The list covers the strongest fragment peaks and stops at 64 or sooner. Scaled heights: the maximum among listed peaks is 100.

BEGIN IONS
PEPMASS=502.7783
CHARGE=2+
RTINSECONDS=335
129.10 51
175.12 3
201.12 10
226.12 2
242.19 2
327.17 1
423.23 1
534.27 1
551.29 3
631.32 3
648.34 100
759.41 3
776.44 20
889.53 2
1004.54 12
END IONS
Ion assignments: {"y5+": 648.34, "y6+": 776.44, "parent+": 1004.54, "a2+": 201.12, "y5-NH3+": 631.32, "y4+": 551.29, "y1+": 175.12, "y6-NH3+": 759.41, "y7+": 889.53, "internal-LK": 242.19, "internal-PQ": 226.12, "y3+": 423.23, "internal-PQT": 327.17, "y4-NH3+": 534.27}
Best hit: DLKPQTFR
Chance of being right: 99%
Other contenders: n/a
PTMs: none
Monoisotopic mass: 1003.5451 Da
Error: -3.0 ppm
Bonds covered: 6 of 7
Observed mass: 1003.542 Da
Residues the ladder does not order: T6-F7

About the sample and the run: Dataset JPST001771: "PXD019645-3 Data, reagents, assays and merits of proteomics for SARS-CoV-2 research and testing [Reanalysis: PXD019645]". The enzyme used for digestion was trypsin. Acquisition was done on Orbitrap Fusion Lumos.